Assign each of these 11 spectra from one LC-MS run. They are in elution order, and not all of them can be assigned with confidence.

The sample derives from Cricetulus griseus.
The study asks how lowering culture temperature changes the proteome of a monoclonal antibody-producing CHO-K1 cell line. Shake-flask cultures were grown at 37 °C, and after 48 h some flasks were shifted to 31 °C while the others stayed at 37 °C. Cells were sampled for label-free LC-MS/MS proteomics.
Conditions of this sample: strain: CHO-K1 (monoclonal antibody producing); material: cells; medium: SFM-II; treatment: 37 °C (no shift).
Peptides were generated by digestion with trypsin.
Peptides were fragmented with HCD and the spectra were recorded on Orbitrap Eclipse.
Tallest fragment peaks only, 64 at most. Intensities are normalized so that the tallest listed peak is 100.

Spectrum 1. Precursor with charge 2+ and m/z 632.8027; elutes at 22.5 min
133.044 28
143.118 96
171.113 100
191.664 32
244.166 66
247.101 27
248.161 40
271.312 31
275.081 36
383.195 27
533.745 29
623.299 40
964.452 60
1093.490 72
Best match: VAETDSQEGVTK as its M+1 isotope, probability 0.70
Observed mass: 1263.591 Da (M+1 peak)
Peak annotations: a2+ 143.118; b2+ 171.113; y2+ 248.161; b4-H2O+ 383.195; precursor-H2O++ 623.299; y9+ 964.452; y10+ 1093.490

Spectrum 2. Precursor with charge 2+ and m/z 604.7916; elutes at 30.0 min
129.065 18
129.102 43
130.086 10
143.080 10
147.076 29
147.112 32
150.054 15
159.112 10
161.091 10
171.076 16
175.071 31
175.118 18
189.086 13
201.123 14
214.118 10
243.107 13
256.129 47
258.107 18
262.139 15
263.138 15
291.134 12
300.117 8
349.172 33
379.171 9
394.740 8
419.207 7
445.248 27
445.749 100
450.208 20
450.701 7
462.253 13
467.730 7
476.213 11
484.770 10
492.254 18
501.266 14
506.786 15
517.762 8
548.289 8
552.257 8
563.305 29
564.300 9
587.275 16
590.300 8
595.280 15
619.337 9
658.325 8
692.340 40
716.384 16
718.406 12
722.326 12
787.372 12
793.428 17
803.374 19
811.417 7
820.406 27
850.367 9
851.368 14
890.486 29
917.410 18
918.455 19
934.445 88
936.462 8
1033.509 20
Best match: SSVNQETLSDK as its M+1 isotope, probability 0.99
Modifications: none | Observed mass: 1207.569 Da (M+1 peak) | Residues whose order the peaks leave open: none
Peak annotations: y1-H2O+ 129.102; y1-NH3+ 130.086; a2+ 147.076; y1+ 147.112; b2+ 175.071; internal LS 201.123; internal VN 214.118; internal NQ 243.107; b3-H2O+ 256.129; internal QE 258.107; y2+ 262.139; y3+ 349.172; y4+ 462.253; y8++ 467.730; y10-NH3++ 552.257; y5+ 563.305; precursor-H2O++ 595.280; y6+ 692.340; y7-NH3+ 803.374; y7+ 820.406; y8-NH3+ 917.410; y8+ 934.445; y9+ 1033.509

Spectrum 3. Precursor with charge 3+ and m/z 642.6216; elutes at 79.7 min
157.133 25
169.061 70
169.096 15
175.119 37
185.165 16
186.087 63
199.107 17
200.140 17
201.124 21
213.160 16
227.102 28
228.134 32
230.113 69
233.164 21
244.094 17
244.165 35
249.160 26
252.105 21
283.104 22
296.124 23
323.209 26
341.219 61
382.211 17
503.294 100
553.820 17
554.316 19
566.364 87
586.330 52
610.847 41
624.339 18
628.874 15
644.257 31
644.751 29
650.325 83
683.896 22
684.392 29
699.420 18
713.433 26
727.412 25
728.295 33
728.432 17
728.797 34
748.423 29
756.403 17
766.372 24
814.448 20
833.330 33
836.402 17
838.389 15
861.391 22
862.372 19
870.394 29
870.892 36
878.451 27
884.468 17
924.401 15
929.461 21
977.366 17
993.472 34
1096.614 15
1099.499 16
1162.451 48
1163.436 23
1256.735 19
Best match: GQSSDKDDVDDLM[+15.9949]SQLR as its M+1 isotope, probability 0.99
Modifications: oxidation on M13 | Observed mass: 1924.843 Da (M+1 peak) | Residues whose order the peaks leave open: G1-Q2, S3-D8, S14-L16
Peak annotations: b2-NH3+ 169.061; y1+ 175.119; b2+ 186.087; y6++ 382.211; y4+ 503.294; y5-CH4SO+ 586.330; y5+ 650.325; y6-CH4SO+ 699.420; y7-CH4SO+ 814.448; b8+ 833.330; y15-CH4SO++ 838.389; y15-H2O++ 861.391; y15++ 870.394; y15++ iso1 870.892; y7+ 878.451; y8+ 993.472; b11+ 1162.451

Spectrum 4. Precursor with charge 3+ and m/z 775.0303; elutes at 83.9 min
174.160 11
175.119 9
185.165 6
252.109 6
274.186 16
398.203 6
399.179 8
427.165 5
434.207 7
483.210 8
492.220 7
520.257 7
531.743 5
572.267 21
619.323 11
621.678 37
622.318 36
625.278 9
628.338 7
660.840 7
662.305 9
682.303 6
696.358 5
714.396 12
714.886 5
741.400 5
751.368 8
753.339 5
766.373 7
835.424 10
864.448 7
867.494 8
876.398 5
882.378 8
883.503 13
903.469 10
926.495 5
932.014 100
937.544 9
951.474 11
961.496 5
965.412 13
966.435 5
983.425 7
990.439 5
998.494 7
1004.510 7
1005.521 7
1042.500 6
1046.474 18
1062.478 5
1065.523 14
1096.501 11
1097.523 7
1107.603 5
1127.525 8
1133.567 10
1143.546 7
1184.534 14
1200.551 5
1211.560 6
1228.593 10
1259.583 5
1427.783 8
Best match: KWEETMANAQETGNLVMDVR as its M+1 isotope, probability 0.85
Modifications: none | Observed mass: 2322.069 Da (M+1 peak) | Residues whose order the peaks leave open: K1-A7, A9-Q10, G13-L15, M17-D18
Peak annotations: y1+ 175.119; y2+ 274.186; y4+ 520.257; y5+ 619.323; y11-H2O++ 622.318; y6-H2O+ 714.396; b7+ 876.398; y8+ 903.469; b8+ 990.439; y9+ 1004.510; y9+ iso1 1005.521; y10+ 1133.567

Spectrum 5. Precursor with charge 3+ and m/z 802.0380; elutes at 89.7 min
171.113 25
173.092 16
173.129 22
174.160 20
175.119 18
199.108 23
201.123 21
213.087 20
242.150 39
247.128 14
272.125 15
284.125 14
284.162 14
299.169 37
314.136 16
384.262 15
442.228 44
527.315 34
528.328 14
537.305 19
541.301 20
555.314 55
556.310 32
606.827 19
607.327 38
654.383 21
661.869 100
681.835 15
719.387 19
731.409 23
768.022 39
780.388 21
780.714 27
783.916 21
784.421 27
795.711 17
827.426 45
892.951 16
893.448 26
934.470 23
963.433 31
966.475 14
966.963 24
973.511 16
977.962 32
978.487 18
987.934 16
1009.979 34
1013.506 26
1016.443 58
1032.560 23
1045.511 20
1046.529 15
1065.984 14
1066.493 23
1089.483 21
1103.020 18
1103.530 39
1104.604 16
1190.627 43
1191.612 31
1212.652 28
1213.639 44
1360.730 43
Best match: TPDASM[+15.9949]MSEDPISNLC[+57.0215]RPPLR as its M+1 isotope, probability 0.90; TPDASMM[+15.9949]SEDPISNLC[+57.0215]RPPLR as its M+1 isotope, probability 0.05
Modifications: oxidation on M6 and carbamidomethylation on C16 | Observed mass: 2403.092 Da (M+1 peak) | Residues whose order the peaks leave open: T1-P2, P11-L20
Peak annotations (best match): a2+ 171.113; y1+ 175.119; b2+ 199.108; internal PDA 284.125; b3+ 314.136; y11++ 661.869; y12++ 719.387; y13++ 783.916; y13++ iso1 784.421; precursor-H2O+++ 795.711; y14++ 827.426; y15++ 892.951; y15++ iso1 893.448; y16-CH4SO++ 934.470; y16++ 966.475; y17++ 1009.979; y18-CH4SO++ 1013.506; y18++ 1045.511; y19++ 1103.020; y19++ iso1 1103.530

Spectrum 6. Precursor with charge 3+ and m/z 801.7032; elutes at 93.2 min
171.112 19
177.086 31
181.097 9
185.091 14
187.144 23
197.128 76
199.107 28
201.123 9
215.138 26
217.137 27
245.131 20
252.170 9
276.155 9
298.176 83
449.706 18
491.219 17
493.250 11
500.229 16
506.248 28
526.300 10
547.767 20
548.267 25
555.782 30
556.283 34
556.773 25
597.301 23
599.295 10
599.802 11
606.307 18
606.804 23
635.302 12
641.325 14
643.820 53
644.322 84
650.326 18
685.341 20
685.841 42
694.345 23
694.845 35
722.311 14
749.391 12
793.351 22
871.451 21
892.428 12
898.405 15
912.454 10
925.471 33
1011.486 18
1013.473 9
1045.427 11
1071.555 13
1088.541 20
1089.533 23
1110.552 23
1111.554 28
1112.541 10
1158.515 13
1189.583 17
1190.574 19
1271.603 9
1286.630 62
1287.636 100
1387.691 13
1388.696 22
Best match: QQQQMEQEKQ[-17.0265]ELVASMEEAR, probability 0.10; Q[-17.0265]QQQMEQEKQELVASMEEAR, probability 0.05; QQQQ[-17.0265]MEQEKQELVASMEEAR, probability 0.05; QQ[-17.0265]QQMEQEKQELVASMEEAR, probability 0.05
Observed mass: 2402.088 Da
Peak annotations (best match): y6+ 722.311; y7+ 793.351; y8+ 892.428; b9+ 1158.515

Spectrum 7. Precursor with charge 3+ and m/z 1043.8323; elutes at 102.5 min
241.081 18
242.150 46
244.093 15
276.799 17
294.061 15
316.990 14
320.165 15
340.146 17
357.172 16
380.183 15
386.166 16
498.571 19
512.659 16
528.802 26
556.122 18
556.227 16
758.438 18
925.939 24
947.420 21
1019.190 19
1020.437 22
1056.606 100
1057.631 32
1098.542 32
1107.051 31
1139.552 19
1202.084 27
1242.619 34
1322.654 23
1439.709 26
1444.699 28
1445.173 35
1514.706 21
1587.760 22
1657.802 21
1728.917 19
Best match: LQDEC[+57.0215]SALQEQVAAFTAQN[+0.9840]EHIQQLEK, probability 0.70; LQDEC[+57.0215]SALQEQVAAFTAQ[+0.9840]NEHIQQLEK, probability 0.10
Observed mass: 3128.475 Da
Peak annotations (best match): b2+ 242.150; b3-NH3+ 340.146; b3+ 357.172; internal QEQ 386.166; y6+ 758.438; y19-NH3++ 1098.542; y19++ 1107.051; y9+ 1139.552; y22++ 1242.619; y23++ 1322.654; y12+ 1439.709; y25++ 1444.699; y14+ 1657.802

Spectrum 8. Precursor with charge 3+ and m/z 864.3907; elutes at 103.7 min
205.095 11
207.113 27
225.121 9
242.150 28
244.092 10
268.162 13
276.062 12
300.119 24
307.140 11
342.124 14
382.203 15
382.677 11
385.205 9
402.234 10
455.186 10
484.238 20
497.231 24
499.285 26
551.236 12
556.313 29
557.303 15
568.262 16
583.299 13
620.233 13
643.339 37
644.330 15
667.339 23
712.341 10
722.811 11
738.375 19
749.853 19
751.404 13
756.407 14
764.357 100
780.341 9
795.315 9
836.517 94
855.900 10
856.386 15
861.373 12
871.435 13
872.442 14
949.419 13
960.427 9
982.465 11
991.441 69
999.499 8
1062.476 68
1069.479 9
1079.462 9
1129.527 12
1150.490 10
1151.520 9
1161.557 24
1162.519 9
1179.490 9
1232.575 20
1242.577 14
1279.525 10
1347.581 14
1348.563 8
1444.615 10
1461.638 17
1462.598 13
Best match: IQPEDMFVC[+57.0215]DINEQDISGPPASK as its M+1 isotope, probability 0.50; IQPEDMFVC[+57.0215]DIN[+0.9840]EQDISGPPASK, probability 0.20; IQPEDMFVC[+57.0215]DINEQ[+0.9840]DISGPPASK, probability 0.10
Observed mass: 2590.150 Da (M+1 peak)
Peak annotations (best match): b2-NH3+ 225.121; b2+ 242.150; y4-NH3+ 385.205; y4+ 402.234; y5+ 499.285; y6+ 556.313; y7+ 643.339; y8+ 756.407; y16-H2O++ 856.386; b7+ 861.373; y9+ 871.435; y9+ iso1 872.442; b8+ 960.427; y10-NH3+ 982.465; y10+ 999.499; y12+ 1242.577; b11+ 1348.563; b12-H2O+ 1444.615; b12+ 1462.598

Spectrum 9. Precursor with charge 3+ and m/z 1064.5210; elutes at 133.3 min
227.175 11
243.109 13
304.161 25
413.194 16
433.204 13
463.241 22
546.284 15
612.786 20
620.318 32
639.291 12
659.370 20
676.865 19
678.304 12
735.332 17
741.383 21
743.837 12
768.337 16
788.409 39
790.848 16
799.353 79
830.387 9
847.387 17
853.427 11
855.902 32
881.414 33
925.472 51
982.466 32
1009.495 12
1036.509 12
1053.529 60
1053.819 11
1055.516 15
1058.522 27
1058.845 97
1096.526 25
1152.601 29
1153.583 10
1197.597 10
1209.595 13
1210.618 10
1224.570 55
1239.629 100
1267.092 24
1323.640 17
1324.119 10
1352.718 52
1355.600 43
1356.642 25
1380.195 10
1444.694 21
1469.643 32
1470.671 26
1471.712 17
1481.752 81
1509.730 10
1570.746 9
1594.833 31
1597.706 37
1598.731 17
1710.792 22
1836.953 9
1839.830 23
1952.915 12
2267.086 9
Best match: C[+39.9949]LRPEELTNQMNQIEISVQHELLEER, probability 0.70
Observed mass: 3190.541 Da
Peak annotations: internal LL 227.175; internal NQ 243.109; y2+ 304.161; b3+ 413.194; y3+ 433.204; y7++ 463.241; y4+ 546.284; b10++ 612.786; y10++ 620.318; b5+ 639.291; y5+ 659.370; y11++ 676.865; b11++ 678.304; b12++ 735.332; y12++ 741.383; b6+ 768.337; y6+ 788.409; b13-NH3++ 790.848; b13++ 799.353; b14-NH3++ 847.387; y14-NH3++ 853.427; b14++ 855.902; b7+ 881.414; y7+ 925.472; b8+ 982.466; y8-NH3+ 1036.509; y8+ 1053.529; precursor-H2O+++ 1058.522; precursor-NH3+++ 1058.845; b9+ 1096.526; y9+ 1152.601; b10+ 1224.570; y10+ 1239.629; b21++ 1267.092; b22++ 1323.640; y11+ 1352.718; b11+ 1355.600; b23++ 1380.195; b24++ 1444.694; b12+ 1469.643; y12+ 1481.752; y13+ 1594.833; b13+ 1597.706; b14+ 1710.792; y15+ 1836.953; b15+ 1839.830; b16+ 1952.915; b19+ 2267.086

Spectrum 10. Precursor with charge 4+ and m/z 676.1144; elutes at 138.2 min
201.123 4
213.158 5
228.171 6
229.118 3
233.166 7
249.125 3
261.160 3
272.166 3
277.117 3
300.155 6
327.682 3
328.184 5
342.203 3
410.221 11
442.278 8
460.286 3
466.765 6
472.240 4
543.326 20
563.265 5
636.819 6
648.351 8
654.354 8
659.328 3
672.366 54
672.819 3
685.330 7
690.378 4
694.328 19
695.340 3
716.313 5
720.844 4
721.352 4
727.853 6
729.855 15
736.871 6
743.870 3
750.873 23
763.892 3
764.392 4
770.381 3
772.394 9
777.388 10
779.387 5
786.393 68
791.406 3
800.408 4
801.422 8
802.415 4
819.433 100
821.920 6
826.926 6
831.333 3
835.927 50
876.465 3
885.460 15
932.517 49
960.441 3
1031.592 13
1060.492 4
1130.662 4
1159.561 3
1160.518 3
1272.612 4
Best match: unassigned
Observed mass: 2700.428 Da

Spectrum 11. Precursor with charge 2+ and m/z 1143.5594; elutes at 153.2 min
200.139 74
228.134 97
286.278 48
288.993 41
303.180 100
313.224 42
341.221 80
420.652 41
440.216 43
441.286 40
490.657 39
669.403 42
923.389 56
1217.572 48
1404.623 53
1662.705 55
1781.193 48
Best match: not identified
Observed mass: 2285.104 Da